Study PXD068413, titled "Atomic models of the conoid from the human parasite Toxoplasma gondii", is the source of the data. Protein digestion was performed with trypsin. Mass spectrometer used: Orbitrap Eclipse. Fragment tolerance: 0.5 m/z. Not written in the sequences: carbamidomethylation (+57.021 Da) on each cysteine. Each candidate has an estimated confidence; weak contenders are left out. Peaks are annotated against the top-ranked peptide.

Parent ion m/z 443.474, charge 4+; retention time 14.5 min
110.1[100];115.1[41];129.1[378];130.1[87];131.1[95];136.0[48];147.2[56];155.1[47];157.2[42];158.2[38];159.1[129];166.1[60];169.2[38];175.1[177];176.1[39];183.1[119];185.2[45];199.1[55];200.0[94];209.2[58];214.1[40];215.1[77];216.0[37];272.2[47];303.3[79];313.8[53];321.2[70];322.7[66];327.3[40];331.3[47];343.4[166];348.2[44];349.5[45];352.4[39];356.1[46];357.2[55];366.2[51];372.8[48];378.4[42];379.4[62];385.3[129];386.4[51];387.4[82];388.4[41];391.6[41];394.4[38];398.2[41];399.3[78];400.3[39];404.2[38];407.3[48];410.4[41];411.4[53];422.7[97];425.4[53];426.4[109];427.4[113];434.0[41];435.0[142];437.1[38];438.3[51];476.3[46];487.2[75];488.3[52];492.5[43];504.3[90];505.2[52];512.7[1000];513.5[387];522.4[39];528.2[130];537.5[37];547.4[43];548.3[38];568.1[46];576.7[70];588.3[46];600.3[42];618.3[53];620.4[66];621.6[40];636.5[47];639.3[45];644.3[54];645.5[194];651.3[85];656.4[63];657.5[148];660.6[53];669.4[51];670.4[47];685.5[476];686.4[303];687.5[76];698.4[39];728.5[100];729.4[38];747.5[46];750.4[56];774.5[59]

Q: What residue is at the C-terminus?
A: Arginine [R].

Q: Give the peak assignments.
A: {"129.1": "a1", "175.1": "y1", "200.0": "b4++", "214.1": "b2", "303.3": "y2", "385.3": "b7++", "399.3": "b4", "422.7": "y7++", "512.7": "b10++", "528.2": "b5", "618.3": "y5", "656.4": "b6"}

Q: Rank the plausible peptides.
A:
* RGNAEQIASPEAEDKR (0.99)

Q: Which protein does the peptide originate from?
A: Proteophosphoglycan PPG1 (PPG1, A0A125YQC7), residues 539 to 554.

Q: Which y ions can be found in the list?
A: y1, y2, y5 and y7.

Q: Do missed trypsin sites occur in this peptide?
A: 2 missed, following R1 and K15.